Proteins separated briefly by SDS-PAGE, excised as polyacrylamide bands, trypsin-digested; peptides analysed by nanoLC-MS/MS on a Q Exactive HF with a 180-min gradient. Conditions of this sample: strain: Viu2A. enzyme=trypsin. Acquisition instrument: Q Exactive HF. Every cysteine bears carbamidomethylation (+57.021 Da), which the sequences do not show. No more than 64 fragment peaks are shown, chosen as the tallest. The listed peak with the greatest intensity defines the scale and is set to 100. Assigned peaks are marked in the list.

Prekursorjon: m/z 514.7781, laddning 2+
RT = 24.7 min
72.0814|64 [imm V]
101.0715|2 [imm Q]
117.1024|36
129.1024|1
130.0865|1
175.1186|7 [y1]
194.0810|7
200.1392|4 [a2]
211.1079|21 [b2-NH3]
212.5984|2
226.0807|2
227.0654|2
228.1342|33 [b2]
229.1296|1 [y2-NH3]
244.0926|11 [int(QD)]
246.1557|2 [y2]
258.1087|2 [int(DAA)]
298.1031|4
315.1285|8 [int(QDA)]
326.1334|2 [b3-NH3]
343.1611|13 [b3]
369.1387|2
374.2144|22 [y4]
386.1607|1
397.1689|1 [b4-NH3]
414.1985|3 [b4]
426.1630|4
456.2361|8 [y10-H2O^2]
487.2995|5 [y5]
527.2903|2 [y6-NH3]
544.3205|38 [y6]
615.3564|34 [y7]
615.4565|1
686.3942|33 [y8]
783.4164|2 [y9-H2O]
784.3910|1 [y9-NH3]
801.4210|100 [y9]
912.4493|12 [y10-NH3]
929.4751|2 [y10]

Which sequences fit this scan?
VQDAAGIGAAR
How sure: confident

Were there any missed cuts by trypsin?
None present.